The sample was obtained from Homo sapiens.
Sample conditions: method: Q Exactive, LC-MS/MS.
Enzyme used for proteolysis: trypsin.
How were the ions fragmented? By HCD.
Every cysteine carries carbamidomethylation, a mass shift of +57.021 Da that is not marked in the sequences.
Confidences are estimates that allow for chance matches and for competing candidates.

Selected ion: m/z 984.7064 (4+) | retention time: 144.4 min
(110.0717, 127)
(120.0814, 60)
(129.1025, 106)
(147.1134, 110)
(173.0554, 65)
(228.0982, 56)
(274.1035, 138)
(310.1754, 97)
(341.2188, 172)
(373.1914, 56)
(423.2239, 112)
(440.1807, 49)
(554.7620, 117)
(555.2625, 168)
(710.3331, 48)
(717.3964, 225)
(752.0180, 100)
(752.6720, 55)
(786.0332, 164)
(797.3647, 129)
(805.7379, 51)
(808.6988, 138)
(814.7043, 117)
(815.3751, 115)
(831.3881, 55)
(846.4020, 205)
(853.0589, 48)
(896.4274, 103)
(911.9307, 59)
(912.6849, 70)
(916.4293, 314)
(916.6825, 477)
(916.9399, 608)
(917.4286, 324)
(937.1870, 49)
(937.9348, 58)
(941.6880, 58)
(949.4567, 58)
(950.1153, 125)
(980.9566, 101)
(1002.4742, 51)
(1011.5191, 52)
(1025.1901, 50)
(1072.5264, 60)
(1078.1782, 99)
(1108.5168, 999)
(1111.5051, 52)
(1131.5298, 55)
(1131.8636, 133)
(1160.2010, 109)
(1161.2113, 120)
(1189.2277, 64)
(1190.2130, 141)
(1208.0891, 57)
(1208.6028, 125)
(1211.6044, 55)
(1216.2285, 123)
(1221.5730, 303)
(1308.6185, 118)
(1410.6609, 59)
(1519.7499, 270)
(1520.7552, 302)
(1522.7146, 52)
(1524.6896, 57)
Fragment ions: 147.1134 = y1 +K, 423.2239 = y3 +FE, 710.3331 = y6 +ATD, 797.3647 = y7 +S, 896.4274 = y8 +V, 1108.5168 = y10 +PD, 554.7620 = y10^2, 1308.6185 = y12 +SL, 1524.6896 = y14 +DT, 831.3881 = y15^2 +H, 1208.6028 = y22^2, 1160.2010 = y31^3, 1189.2277 = y32^3 +S, 1221.5730 = y33^3 +P, 916.4293 = y33^4, 941.6880 = y34^4 +T, 173.0554 = b2 +GD, 274.1035 = b3 +T, 129.1025 = y1-H2O, 440.1807 = b5-H2O, 341.2188 = IIN internal, 110.0717 = imm H, 120.0814 = imm F, 916.6825 = y33^4 iso1, 916.9399 = y33^4 iso2
Best candidate: GDTPSSCCIINNSNGN[Deamidated]RTIVLHDTSLPDVSATDFEK
Probability: 40%
Other contenders: GDTPSSCCIINNSN[Deamidated]GNRTIVLHDTSLPDVSATDFEK, probability 35%; GDTPSSCCIIN[Deamidated]NSNGNRTIVLHDTSLPDVSATDFEK, probability 5%; GDTPSSCCIINN[Deamidated]SNGNRTIVLHDTSLPDVSATDFEK, probability 5%
These differ only in where the modification sits.
Protein match: Ketohexokinase (KHK, P50053)
Measured neutral mass: 3934.796 Da